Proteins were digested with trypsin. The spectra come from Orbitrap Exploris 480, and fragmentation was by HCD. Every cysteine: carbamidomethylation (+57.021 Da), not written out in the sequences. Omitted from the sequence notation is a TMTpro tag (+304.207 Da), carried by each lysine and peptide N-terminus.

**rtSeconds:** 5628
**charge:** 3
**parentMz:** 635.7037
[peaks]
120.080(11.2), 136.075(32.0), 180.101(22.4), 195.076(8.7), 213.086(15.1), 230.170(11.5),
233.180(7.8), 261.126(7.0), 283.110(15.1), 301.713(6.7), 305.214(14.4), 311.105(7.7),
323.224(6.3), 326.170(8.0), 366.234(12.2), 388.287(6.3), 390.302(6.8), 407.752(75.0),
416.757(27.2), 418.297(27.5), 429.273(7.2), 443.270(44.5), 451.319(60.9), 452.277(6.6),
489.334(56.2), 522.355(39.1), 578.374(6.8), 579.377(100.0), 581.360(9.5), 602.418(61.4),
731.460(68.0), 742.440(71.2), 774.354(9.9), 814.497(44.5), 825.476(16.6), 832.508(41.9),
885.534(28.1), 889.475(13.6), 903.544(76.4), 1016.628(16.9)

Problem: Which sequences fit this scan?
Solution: LALETALM(ox)YGAK - confident

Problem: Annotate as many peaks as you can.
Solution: 136.075 = Imm-Y; 261.126 = internal LM(ox); 283.110 = internal M(ox)Y-CO; 305.214 = tag ion; 311.105 = internal M(ox)Y; 390.302 = a1; 418.297 = b1; 451.319 = y1; 489.334 = b2; 522.355 = y2; 579.377 = y3; 602.418 = b3; 731.460 = b4; 742.440 = y4; 814.497 = b5-H2O; 825.476 = y5-CH4SO; 832.508 = b5; 885.534 = b6-H2O; 889.475 = y5; 903.544 = b6; 1016.628 = b7

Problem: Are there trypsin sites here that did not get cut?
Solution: Zero missed sites.